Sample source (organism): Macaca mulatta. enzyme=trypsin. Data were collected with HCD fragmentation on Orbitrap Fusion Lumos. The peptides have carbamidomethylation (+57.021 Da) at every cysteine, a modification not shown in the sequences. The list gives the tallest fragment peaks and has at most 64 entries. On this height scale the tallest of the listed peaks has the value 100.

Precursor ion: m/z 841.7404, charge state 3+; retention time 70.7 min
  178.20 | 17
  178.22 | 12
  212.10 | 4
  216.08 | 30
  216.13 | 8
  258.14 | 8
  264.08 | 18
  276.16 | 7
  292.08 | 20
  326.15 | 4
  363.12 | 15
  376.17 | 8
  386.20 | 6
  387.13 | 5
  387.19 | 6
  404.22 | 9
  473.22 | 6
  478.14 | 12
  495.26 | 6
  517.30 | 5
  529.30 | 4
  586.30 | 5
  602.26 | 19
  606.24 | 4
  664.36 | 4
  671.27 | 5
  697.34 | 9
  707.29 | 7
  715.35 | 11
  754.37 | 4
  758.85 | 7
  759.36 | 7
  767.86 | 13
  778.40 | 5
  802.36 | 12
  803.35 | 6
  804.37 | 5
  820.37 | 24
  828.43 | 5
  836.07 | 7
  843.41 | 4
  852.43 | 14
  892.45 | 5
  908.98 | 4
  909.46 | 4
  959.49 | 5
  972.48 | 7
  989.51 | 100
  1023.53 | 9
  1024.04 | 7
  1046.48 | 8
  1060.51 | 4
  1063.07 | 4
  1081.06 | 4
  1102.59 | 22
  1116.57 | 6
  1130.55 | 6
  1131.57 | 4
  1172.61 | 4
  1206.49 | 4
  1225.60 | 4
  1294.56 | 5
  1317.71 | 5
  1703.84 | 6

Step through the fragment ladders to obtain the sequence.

Converting the precursor at m/z 841.7404 (3+) to neutral mass gives 2522.199 Da.

y fragments, read from the C-terminus, starting with one water and one proton (19.018):
y2 276.16: +257.14 = a gap, perhaps E + K, or R + T
y3 404.22: +128.06 = Q
y4 517.30: +113.08 = L/I
y5 664.36: +147.06 = F
y6 778.40: +114.04 = N
y7 892.45: +114.05 = N
y8 989.51: +97.06 = P
y9 1102.59: +113.08 = L/I
y11 1317.71: +215.12 = a gap, perhaps K + S
y(n) 1703.84: +386.13 = an unread stretch
Step from the final y ion to the whole peptide (MH+): 819.37 = an unread stretch

Here is the b series, read from the N-terminus and starting from a proton (1.007):
b2 292.08: +291.07 = a gap, perhaps C(+57.02) + M
b3 363.12: +71.04 = A
b4 478.14: +115.02 = D
b5 606.24: +128.10 = K
b6 707.29: +101.05 = T
b7 820.37: +113.08 = L/I
b9 1046.48: +226.11 = a gap, perhaps E + P
b10 1206.49: +160.01 = C(+57.02)

That gives (291.07 Da)ADKTL(226.11 Da)C(215.12 Da)LPNNFLQ(257.14 Da); these steps do not settle the rest. L = Leu or Ile.

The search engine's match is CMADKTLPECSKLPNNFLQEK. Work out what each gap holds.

The gap of 291.07 is C[Carbamidomethyl]M, calculated 291.071.
The gap of 226.11 is PE, calculated 226.095.
The gap of 215.12 is SK, calculated 215.127.
The gap of 257.14 is EK, calculated 257.138.
Whole peptide: calculated 2522.197 Da, measured 2522.199.

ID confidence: confident, 99%
Fragment matches: 276.16 y2, 404.22 y3, 517.30 y4, 664.36 y5, 778.40 y6, 892.45 y7, 989.51 y8, 495.26 y8^2, 1102.59 y9, 1317.71 y11, 1703.84 y14, 852.43 y14^2, 908.98 y15^2, 959.49 y16^2, 1023.53 y17^2, 1081.06 y18^2, 1116.57 y19^2, 292.08 b2, 363.12 b3, 478.14 b4, 606.24 b5, 707.29 b6, 820.37 b7, 1046.48 b9, 1206.49 b10, 767.86 b13^2, 1060.51 b18^2, 258.14 y2-H2O, 386.20 y3-H2O, 387.19 y3-NH3, 972.48 y8-NH3, 802.36 b7-H2O, 803.35 b7-NH3, 758.85 b13-H2O^2, 759.36 b13-NH3^2, 264.08 a2, 836.07 prec-NH3^3, 212.10 int PN, 216.13 int SK, 326.15 int PNN, 376.17 int CSK, 387.13 int PEC, 473.22 int PNNF, 586.30 int PNNFL, 602.26 int PECSK, 715.35 int PECSKL